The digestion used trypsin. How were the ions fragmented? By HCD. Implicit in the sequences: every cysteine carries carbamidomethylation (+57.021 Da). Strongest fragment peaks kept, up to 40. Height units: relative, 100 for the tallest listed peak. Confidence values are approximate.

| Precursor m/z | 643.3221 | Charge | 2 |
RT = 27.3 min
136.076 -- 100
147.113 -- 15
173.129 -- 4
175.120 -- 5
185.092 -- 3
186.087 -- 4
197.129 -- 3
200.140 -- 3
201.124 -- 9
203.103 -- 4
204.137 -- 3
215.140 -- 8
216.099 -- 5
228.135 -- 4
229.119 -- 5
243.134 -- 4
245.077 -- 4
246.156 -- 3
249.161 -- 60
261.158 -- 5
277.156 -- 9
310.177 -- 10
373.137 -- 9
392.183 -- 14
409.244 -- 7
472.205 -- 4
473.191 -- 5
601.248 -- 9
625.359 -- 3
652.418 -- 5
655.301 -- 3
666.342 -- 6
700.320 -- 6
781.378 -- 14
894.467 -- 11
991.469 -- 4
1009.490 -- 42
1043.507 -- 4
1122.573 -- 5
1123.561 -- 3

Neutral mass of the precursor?
1284.630 Da, where the mass equals 2 times (m/z − 1.00728).

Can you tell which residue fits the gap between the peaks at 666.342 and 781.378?
Observed difference: 115.036. Matching residue: aspartate (D). Residue mass: 115.027.

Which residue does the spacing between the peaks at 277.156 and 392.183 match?
The step is 115.027; aspartate (D) has residue mass 115.027 and matches it.

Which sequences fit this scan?
#1 YLDIDEQVYK, 99%

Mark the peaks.
136.076: Y immonium
249.161: a2
1009.490: y8
147.113: y1
781.378: y6
392.183: b3
894.467: y7
310.177: y2
373.137: internal DEQ
277.156: b2
201.124: internal LD-CO
409.244: y3
666.342: y5
229.119: internal LD
473.191: internal DIDE
1122.573: y9
245.077: internal DE
228.135: internal QV
472.205: internal DEQV
991.469: y8-H2O
200.140: internal QV-CO

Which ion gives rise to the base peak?
At m/z 136.076 the ion is Y immonium, which denotes the immonium ion of tyrosine.

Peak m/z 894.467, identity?
Assignment for m/z 894.467: y7, i.e. the last 7 residues (IDEQVYK), charge 1+.

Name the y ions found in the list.
y1, y2, y3, y5, y6, y7, y8 and y9.